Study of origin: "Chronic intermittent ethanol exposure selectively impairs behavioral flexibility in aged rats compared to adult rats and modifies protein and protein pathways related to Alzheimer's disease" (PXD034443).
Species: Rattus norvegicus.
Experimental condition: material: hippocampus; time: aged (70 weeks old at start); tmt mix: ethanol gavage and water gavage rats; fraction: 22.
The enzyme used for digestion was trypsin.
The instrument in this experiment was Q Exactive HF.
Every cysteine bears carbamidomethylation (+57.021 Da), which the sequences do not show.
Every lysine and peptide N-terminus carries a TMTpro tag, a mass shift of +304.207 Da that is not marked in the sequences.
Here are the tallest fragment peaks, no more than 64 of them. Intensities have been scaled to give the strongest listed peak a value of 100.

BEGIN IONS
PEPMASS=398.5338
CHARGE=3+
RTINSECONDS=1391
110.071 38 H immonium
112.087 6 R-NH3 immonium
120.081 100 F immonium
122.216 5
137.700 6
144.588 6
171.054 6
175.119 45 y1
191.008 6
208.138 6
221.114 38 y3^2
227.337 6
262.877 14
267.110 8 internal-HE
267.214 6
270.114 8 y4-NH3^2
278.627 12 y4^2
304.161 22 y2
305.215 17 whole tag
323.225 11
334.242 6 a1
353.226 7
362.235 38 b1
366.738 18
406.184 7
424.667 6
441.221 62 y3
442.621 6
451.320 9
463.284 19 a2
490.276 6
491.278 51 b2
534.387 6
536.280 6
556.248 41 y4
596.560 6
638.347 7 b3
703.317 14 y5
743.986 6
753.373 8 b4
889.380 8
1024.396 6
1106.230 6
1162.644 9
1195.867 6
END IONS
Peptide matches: {"GEFN[Deamidated]HER": "99%"}
Modified residues: deamidation on N4
Elemental formula: C45[13C]7H77N13[15N]2O17
Share of listed intensity explained: 74%
Backbone bonds with an ion: 6 of 6
Protein match: Sodium/potassium-transporting ATPase subunit beta-1 (Atp1b1, P07340)
Protein's organism: Rattus norvegicus